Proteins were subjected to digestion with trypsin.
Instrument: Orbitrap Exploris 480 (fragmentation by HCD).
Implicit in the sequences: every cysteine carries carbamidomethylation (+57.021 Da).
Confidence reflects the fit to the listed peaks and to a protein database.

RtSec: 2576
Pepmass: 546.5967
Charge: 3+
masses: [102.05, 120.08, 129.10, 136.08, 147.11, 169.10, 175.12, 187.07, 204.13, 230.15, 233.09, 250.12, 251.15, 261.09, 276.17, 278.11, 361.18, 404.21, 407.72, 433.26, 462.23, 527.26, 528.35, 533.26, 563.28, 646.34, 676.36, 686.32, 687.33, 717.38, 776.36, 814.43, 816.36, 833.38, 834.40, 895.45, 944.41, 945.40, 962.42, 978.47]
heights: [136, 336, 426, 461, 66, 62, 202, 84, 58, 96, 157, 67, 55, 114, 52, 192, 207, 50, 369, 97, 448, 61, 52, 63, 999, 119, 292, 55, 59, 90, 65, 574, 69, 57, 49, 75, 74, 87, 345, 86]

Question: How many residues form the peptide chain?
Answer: It has 15 residues.

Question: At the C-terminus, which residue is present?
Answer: The residue is arginine (R).

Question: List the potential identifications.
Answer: FKDVNGDGEITTADR
Conf.: near certain
Lower-ranked matches: none

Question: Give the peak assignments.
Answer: y(5) at 563.28 | y(4) at 462.23 | b(9) at 962.42 | Imm-F at 120.08 | y(6) at 676.36 | y(3) at 361.18 | y(1) at 175.12 | Imm-E at 102.05 | b(9)-NH3 at 945.40 | internal GE at 187.07 | b(9)-H2O at 944.41 | b(8)-NH3 at 816.36 | b(7) at 776.36 | b(8) at 833.38 | b(2) at 276.17
Another precursor seems to contribute: YNPALEAEGK, charge 2, m/z 546.27; its peaks: y(1) at 147.11 | y(2) at 204.13 | b(2) at 278.11 | y(4) at 404.21 | y(5) at 533.26 | y(6) at 646.34 | y(8) at 814.43